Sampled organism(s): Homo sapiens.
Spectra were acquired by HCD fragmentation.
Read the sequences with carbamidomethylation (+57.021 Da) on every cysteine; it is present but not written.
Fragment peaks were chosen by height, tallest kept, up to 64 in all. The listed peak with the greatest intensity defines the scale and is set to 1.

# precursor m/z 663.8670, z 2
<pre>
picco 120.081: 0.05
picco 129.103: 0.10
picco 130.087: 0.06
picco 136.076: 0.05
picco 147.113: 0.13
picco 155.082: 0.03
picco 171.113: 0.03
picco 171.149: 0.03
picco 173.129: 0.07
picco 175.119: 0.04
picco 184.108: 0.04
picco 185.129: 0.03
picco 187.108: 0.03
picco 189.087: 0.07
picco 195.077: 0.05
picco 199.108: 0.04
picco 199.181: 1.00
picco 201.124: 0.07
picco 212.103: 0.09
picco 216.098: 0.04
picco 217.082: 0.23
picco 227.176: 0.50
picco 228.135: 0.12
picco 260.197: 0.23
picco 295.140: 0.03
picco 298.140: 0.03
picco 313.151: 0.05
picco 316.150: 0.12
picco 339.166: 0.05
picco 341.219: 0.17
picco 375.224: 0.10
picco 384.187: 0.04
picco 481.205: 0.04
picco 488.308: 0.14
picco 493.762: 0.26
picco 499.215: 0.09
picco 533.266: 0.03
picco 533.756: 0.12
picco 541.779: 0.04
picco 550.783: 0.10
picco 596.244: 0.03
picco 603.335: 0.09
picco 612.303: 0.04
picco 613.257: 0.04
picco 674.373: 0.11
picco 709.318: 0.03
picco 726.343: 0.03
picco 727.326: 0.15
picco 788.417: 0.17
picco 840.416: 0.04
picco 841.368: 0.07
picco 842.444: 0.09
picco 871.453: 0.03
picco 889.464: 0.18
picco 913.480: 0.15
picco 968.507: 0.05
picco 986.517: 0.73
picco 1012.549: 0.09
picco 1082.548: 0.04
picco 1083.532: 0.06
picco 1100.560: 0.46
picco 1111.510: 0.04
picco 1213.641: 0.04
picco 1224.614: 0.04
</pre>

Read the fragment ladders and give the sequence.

The precursor, m/z 663.8670 with charge state 2+, has neutral mass 1325.719 Da.

y series, read from the C-terminus, starting from water plus a proton (19.018):
y1 147.113: +128.095 = K
y2 260.197: +113.084 = L/I
y3 375.224: +115.027 = D
y4 488.308: +113.084 = L/I
y5 603.335: +115.027 = D
y6 674.373: +71.038 = A
y7 788.417: +114.044 = N
y8 889.464: +101.047 = T
y9 986.517: +97.053 = P
y10 1100.560: +114.043 = N
y11 1213.641: +113.081 = L/I
Spacing between the final y ion and MH+: 113.09 = L/I

b ions read from the N-terminal end; the starting point is a proton (1.007):
b2 227.176: +226.169 = a mass that would fit L/I + L/I
b3 341.219: +114.043 = N

Peptide matched to the spectrum: IINPTNADIDLK, computed mass 1325.719 Da. The mass differences alone cannot distinguish L from I.

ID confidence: 99%
Interpreted peaks: y1-H2O at 129.103 | y1-NH3 at 130.087 | y1 at 147.113 | int(PT-CO) at 171.113 | int(NP-CO) at 184.108 | int(PT) at 199.108 | a2 at 199.181 | int(NP) at 212.103 | int(TN) at 216.098 | b2 at 227.176 | int(IN) at 228.135 | y2 at 260.197 | int(NPT-H2O) at 295.140 | int(NPT) at 313.151 | b3 at 341.219 | y3 at 375.224 | int(PTNA) at 384.187 | y4 at 488.308 | y9²⁺ at 493.762 | int(PTNAD) at 499.215 | y10-H2O²⁺ at 541.779 | y10²⁺ at 550.783 | y5 at 603.335 | int(PTNADI) at 612.303 | y6 at 674.373 | y7 at 788.417 | y8-H2O at 871.453 | y8 at 889.464 | y9-H2O at 968.507 | y9 at 986.517 | y10-H2O at 1082.548 | y10-NH3 at 1083.532 | y10 at 1100.560 | y11 at 1213.641